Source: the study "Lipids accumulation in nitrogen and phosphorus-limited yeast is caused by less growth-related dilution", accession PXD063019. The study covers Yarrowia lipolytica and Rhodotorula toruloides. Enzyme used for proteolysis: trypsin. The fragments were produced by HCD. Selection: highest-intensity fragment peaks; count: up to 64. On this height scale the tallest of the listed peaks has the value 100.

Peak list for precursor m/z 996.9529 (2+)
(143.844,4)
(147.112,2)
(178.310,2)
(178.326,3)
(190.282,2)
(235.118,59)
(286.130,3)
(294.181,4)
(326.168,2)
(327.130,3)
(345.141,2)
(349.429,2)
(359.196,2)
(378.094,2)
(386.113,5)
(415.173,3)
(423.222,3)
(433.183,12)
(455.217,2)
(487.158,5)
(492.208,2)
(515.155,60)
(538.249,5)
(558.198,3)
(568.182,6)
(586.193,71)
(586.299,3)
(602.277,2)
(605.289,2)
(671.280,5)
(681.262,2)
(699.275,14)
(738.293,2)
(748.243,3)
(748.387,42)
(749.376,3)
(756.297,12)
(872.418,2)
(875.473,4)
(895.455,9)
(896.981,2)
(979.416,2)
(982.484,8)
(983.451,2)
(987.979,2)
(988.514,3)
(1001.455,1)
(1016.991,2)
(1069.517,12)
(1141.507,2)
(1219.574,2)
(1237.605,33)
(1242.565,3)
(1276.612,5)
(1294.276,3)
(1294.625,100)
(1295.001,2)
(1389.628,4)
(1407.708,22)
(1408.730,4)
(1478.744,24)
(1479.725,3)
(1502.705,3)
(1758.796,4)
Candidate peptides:
1. HPC[Trioxidation]EALGPASSFPLDEFK - probable
PTMs: trioxidation on C3; Chemical formula: C88H129N21O30S; Theoretical neutral mass: 1991.8935 Da; Error: -1.1 ppm; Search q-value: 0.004; Protein match: BY PROTMAP: gi|472582181|gb|EMS19877.1| elongation factor 1-gamma [Rhodosporidium toruloides NP11] gi|647399716|emb|CDR44662.1| RHTO0S09e07470g1_1 [Rhodosporidium toruloides] (FGENESH: predicted gene_11.39, A0A0K3CLU9); Location: 257-274; Neutral mass: 1991.891 Da
Identified fragments:
y1 147.112
b2 235.118
y2 294.181
int(PLD) 326.168
int(PC[Trioxidation]E) 378.094
b3 386.113
y3 423.222
a4 487.158
b4 515.155
y4 538.249
a5 558.198
b5-H2O 568.182
b5 586.193
int(PLDEF) 602.277
a6 671.280
b6-H2O 681.262
b6 699.275
b7-H2O 738.293
y6 748.387
b7 756.297
y7 895.455
y8 982.484
y9 1069.517
y11 1237.605
y12-H2O 1276.612
y12 1294.625
y13 1407.708
y14 1478.744
y16 1758.796